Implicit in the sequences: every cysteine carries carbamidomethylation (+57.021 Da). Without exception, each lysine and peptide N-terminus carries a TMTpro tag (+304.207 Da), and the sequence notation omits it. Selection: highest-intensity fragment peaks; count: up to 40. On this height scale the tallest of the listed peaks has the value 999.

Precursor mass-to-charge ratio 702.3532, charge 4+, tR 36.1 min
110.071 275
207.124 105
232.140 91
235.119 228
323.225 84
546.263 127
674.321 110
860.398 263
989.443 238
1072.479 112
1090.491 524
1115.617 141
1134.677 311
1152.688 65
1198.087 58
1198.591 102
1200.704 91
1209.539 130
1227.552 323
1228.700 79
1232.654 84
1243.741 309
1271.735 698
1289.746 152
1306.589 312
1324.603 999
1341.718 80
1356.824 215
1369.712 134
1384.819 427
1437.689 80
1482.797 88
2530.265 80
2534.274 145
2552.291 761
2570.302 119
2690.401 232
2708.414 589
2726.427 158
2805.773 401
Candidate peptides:
1. AAGS(+79.97)KEHLPHTEWQGQEGR, 0.90
Elemental formula: C106[13C]14H187N32[15N]4O39P
Precursor mass error: -0.3 ppm
Share of listed intensity explained: 60%
Cleavages seen: 10 of 18
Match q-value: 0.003
Protein's organism: Rattus norvegicus
Precursor neutral mass: 2805.384 Da
Matched peaks: 1324.603 y11, 1271.735 b7-H3PO4, 1090.491 y9, 1384.819 b8-H3PO4, 1227.552 y10, 1306.589 y11-H2O, 1134.677 b6-H3PO4, 110.071 immonium H, 860.398 y7, 989.443 y8, 235.119 int PH, 1369.712 b7, 1209.539 y10-H2O, 546.263 y5, 1072.479 y9-H2O, 674.321 y6, 207.124 int PH-CO, 232.140 y2, 1482.797 b8, 1232.654 b6, 1437.689 y12, 1341.718 a7

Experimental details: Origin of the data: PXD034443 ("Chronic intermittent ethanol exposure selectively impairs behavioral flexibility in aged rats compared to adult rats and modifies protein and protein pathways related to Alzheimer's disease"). Species sampled: Rattus norvegicus. Proteolysis: trypsin. Instrument for these spectra: Q Exactive HF.